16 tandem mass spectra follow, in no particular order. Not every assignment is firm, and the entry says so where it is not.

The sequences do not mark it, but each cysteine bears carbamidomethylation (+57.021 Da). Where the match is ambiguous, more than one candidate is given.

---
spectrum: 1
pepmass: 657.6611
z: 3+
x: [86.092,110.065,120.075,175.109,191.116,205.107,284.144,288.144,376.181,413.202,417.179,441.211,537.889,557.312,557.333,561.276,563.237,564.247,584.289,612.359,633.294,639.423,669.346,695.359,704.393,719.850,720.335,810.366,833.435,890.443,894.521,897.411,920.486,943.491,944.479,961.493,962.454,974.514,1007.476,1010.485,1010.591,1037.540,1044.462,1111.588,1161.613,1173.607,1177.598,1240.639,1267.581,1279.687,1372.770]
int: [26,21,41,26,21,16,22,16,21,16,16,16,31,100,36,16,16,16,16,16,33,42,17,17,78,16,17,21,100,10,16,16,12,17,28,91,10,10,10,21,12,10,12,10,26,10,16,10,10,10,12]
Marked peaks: 557.312 -> y4+, 704.393 -> y5+, 833.435 -> y6+, 961.493 -> y7+, 1161.613 -> y9+, 695.359 -> y11++, 810.366 -> b7+, 897.411 -> b8+, 1010.485 -> b9+, 1267.581 -> b11+, 943.491 -> y7-H2O+, 944.479 -> y7-NH3+, 417.179 -> b4-H2O+, 564.247 -> b5-H2O+, 191.116 -> a2+
Possible peptides:
1) AFDTFLDSLQEFPWVR [90%]
Error: +2.1 ppm; Matched intensity: 47%; Bonds covered: 7 of 15; Protein's organism: Homo sapiens

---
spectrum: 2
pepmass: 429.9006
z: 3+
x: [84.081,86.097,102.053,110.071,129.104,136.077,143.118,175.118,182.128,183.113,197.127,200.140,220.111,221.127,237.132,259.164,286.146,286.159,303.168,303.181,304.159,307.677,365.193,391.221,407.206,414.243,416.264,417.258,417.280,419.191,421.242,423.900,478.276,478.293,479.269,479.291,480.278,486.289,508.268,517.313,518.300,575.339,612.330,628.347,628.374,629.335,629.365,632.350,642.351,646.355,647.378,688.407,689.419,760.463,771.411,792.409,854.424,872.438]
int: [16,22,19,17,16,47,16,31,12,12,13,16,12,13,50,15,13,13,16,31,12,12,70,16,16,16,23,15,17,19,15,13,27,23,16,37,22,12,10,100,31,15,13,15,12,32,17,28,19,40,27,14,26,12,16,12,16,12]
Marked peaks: -
Possible peptides: none found

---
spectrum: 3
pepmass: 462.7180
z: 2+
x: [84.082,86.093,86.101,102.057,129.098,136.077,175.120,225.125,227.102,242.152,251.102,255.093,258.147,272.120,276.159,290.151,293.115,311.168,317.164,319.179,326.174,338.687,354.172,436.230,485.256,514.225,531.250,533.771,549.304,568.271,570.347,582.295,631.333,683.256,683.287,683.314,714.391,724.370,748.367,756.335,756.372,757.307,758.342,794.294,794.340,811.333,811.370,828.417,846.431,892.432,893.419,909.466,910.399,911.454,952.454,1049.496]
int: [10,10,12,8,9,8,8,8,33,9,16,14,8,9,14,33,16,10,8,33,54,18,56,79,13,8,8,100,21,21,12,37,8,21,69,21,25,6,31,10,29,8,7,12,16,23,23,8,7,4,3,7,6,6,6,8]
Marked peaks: 276.159 -> y2+, 568.271 -> y4+, 683.287 -> y5+, 811.333 -> y6+, 242.152 -> b2+, 258.147 -> y2-H2O+, 794.340 -> y6-NH3+, 225.125 -> b2-NH3+, 84.082 -> imm K-NH3, 102.057 -> imm E, 136.077 -> imm Y
Possible peptides:
1) LQDYEEK [65%]

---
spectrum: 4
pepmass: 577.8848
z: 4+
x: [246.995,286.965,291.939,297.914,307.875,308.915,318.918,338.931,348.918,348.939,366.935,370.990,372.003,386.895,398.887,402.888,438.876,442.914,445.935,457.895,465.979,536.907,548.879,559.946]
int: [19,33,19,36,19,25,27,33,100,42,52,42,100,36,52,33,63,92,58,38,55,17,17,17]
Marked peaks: -
Possible peptides: no peptide assigned

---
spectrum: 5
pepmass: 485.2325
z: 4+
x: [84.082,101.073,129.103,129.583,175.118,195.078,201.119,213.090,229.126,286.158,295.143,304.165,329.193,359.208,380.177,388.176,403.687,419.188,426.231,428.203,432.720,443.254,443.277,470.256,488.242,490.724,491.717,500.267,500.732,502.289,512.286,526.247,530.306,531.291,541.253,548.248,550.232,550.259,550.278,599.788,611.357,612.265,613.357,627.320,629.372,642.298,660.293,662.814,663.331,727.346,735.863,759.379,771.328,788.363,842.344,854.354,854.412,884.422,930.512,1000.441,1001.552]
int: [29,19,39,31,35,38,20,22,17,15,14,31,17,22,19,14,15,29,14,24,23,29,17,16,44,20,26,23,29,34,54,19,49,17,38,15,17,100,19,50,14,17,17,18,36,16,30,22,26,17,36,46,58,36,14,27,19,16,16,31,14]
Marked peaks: -
Possible peptides: unknown

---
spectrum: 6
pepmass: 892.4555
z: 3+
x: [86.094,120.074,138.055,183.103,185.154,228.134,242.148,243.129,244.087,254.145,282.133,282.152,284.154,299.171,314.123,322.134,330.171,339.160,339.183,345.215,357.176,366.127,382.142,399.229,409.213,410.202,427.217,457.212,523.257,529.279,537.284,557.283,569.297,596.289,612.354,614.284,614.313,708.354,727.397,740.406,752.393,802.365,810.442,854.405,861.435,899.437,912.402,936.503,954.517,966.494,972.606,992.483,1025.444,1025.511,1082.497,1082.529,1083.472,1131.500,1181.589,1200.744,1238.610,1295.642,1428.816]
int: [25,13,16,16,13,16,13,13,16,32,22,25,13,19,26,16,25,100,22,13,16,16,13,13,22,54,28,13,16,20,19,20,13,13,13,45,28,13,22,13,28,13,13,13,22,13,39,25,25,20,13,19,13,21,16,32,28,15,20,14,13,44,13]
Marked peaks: -
Possible peptides: no confident match

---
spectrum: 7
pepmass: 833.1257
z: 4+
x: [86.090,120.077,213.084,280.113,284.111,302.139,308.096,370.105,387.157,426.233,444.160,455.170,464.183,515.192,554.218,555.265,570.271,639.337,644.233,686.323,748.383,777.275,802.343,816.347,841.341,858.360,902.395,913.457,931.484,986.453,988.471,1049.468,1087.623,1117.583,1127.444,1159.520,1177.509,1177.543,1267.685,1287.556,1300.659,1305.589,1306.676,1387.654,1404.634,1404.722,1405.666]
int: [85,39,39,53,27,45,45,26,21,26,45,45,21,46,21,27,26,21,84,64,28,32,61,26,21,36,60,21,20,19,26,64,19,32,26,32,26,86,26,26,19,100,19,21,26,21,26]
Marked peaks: -
Possible peptides: no reliable match

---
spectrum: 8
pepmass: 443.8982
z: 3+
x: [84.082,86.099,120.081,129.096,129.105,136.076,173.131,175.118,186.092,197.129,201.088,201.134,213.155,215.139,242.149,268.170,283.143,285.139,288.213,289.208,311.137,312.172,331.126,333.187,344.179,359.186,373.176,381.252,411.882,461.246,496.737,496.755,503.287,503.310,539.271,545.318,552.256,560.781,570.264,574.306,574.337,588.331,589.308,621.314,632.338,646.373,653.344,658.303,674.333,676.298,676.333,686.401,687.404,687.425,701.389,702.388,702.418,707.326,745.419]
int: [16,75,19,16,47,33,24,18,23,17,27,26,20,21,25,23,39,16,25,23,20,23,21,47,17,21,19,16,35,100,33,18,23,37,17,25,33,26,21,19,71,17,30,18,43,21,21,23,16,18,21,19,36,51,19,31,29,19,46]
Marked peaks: -
Possible peptides: not identified

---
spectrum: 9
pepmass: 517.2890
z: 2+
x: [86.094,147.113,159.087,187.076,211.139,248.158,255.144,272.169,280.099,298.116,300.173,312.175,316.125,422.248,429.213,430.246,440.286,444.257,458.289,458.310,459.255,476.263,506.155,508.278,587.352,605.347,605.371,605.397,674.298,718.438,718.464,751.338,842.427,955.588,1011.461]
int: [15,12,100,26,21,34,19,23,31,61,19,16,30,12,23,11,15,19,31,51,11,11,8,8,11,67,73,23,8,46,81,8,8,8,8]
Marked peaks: 147.113 -> y1+, 248.158 -> y2+, 458.289 -> y4+, 605.371 -> y5+, 718.438 -> y6+, 316.125 -> b2+, 429.213 -> b3+, 440.286 -> y4-H2O+, 587.352 -> y5-H2O+, 444.257 -> y7-NH3++, 298.116 -> b2-H2O+, 508.278 -> parent-H2O++, 459.255 -> int. FPLT, 86.094 -> imm L/I
Possible peptides:
1) [+42.0106]-SWLFPLTK [75%]

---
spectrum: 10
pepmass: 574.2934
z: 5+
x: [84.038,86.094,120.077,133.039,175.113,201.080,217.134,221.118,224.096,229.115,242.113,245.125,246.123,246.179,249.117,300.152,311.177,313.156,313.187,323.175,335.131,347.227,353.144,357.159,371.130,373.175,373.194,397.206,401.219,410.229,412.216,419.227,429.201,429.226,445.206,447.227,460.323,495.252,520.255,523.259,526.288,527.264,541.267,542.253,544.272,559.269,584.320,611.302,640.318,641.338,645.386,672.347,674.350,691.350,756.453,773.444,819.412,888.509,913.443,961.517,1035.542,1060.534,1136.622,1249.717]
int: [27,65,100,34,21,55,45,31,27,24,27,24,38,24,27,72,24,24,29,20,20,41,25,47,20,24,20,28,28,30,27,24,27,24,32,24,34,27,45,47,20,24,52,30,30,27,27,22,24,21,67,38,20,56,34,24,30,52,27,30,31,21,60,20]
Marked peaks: 246.179 -> y2+, 347.227 -> y3+, 645.386 -> y6+, 773.444 -> y7+, 1035.542 -> y9+, 300.152 -> b3+, 447.227 -> b4+, 544.272 -> b5+, 691.350 -> b6+, 819.412 -> b7+, 419.227 -> a4+, 242.113 -> int. PGS, 412.216 -> int. PGSVA, 520.255 -> int. FPFQ, 86.094 -> imm L/I, 120.077 -> imm F
Possible peptides:
1) EAVFPFQPGSVAEVCITFDQANLTVK [90%]
Error: +3.3 ppm; Matched intensity: 32%; Bonds covered: 10 of 25; Protein's organism: Homo sapiens

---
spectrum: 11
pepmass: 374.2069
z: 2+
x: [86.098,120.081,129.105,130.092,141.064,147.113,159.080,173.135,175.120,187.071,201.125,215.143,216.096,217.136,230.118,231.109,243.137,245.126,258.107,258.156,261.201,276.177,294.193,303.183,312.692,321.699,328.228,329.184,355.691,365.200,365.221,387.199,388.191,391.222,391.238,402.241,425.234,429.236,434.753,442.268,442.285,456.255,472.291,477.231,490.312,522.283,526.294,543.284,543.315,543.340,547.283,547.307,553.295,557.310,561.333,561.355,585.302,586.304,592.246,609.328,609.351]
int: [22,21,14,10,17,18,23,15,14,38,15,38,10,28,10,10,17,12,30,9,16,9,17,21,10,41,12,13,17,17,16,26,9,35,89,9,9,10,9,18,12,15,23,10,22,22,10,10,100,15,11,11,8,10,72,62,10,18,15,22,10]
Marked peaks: -
Possible peptides: no peptide assigned

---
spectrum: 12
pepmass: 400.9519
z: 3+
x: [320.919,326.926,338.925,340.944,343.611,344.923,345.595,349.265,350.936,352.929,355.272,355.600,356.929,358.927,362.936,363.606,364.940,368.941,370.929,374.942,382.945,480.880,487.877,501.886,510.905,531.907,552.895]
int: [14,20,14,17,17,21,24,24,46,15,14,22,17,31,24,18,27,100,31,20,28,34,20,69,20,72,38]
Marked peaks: -
Possible peptides: no peptide assigned

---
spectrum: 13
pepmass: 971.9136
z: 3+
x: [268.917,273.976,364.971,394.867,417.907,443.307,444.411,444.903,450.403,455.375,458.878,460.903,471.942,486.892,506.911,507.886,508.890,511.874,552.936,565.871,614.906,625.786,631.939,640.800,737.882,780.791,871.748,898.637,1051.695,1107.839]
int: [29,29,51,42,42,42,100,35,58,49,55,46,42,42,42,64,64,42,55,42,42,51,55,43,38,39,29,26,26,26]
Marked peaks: -
Possible peptides: none found

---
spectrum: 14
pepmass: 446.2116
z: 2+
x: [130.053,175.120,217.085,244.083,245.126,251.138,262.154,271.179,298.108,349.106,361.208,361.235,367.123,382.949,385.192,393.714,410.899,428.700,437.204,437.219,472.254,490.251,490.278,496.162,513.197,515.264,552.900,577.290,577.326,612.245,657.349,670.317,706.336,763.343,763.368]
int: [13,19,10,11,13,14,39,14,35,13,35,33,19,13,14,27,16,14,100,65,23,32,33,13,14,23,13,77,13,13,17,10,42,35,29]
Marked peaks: -
Possible peptides: unassigned

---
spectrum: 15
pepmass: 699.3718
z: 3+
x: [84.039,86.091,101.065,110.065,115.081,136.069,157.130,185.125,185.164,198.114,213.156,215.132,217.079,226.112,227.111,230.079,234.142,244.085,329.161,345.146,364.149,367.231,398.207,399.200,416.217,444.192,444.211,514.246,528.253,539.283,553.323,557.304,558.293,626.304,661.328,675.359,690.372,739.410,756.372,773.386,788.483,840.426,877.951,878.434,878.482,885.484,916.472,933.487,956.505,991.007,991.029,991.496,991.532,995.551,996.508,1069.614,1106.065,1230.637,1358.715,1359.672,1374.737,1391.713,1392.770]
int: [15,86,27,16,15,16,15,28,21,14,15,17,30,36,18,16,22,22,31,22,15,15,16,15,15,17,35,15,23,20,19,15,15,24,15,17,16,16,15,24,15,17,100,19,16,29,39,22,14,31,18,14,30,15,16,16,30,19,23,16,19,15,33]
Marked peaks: -
Possible peptides: none found

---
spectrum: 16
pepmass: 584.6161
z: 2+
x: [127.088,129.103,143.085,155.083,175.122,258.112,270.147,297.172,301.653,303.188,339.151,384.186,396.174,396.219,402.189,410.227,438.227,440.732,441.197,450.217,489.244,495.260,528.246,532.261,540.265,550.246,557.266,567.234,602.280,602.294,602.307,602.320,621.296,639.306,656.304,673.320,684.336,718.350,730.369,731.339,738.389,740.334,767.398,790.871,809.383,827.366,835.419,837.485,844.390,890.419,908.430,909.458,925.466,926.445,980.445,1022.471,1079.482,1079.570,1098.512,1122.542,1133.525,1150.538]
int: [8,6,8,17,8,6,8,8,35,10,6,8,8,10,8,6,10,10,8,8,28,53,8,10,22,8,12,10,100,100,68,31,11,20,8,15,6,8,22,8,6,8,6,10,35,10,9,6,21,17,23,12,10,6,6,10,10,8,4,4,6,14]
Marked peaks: -
Possible peptides: not identified

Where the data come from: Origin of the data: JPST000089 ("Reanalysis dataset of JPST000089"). Species of origin: Homo sapiens. Digestion protease: trypsin. Measurements were performed with TripleTOF 5600 as the instrument.